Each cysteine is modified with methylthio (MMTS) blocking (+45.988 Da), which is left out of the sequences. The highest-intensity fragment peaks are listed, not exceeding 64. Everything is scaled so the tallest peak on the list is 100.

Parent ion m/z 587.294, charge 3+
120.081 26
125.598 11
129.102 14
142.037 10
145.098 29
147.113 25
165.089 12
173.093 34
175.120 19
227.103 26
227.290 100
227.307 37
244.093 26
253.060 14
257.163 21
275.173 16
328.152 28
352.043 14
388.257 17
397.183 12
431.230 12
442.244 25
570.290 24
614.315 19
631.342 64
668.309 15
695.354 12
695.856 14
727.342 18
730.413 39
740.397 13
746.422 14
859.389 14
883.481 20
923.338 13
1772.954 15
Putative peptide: ATPETWVNMVNEIQK
Est. probability: 0.99
PTMs: none
Matched intensity: 43%
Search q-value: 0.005
Measured neutral mass: 1758.860 Da
Order taken from the database: A1-T2, P3-N8, N11-E12
Fragment ions: y1-H2O = 129.102, a2 = 145.098, y1 = 147.113, b2 = 173.093, y2-H2O = 257.163, y2 = 275.173, int TPE = 328.152, y3 = 388.257, y7^2 = 431.230, y5-NH3 = 614.315, y5 = 631.342, b6-H2O = 668.309, int PETWVN = 727.342, y6 = 730.413

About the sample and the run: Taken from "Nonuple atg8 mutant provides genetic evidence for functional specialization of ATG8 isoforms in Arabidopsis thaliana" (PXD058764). Organism of origin: Arabidopsis thaliana. Experimental condition: strain: Col-0; material: seedlings, 7-day-old; extract: streptavidin pull-down of biotinylated proteins, on-bead trypsin digest. Enzymatic digestion was performed using trypsin. Fragmentation by HCD; spectra measured on Orbitrap Exploris 480.